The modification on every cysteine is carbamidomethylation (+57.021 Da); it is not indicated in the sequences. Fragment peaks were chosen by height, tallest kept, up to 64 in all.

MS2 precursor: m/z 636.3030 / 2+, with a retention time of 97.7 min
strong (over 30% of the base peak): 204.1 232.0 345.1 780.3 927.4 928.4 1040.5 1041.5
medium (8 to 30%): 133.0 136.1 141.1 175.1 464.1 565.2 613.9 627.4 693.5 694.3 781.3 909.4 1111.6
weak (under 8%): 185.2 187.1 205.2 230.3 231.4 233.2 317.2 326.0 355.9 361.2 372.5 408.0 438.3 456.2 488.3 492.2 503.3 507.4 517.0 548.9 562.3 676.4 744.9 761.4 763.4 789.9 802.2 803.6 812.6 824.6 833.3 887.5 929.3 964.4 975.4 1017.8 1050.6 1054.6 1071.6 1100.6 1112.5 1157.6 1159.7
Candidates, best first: {"CALFSQGFWR": "secure"}
Chemical formula: C59H82N16O14S; Monoisotopic mass: 1270.5917 Da; Mass error: -0.2 ppm; Matched intensity: 76%; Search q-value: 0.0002; Taxon: Danio rerio; Residues the ladder does not order: G7-F8
Peaks accounted for: 133.0 (a1) | 175.1 (y1) | 204.1 (a2) | 232.0 (b2) | 317.2 (a3) | 345.1 (b3) | 361.2 (y2) | 464.1 (a4 or y7(2+)) | 492.2 (b4) | 565.2 (y4) | 627.4 (prec-H2O(2+)) | 676.4 (y5-NH3) | 693.5 (y5) | 694.3 (y5+i) | 763.4 (y6-NH3) | 780.3 (y6) | 781.3 (y6+i) | 909.4 (y7-H2O) | 927.4 (y7) | 928.4 (y7+i) | 1040.5 (y8) | 1041.5 (y8+i) | 1111.6 (y9) | 1112.5 (y9+i)

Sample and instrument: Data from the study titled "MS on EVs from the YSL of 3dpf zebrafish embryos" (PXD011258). Sample species: Danio rerio. Embryos dissociated with collagenase I; exosomes isolated from supernatant by ultracentrifugation; GFP-trap enrichment; nanoLC C18 100 min gradient on Orbitrap Fusion, HCD with ion trap MS2. The proteins underwent trypsin digestion. The spectra come from LTQ Orbitrap, and fragmentation was by HCD. The fragment scans are low resolution (about ±0.5 m/z).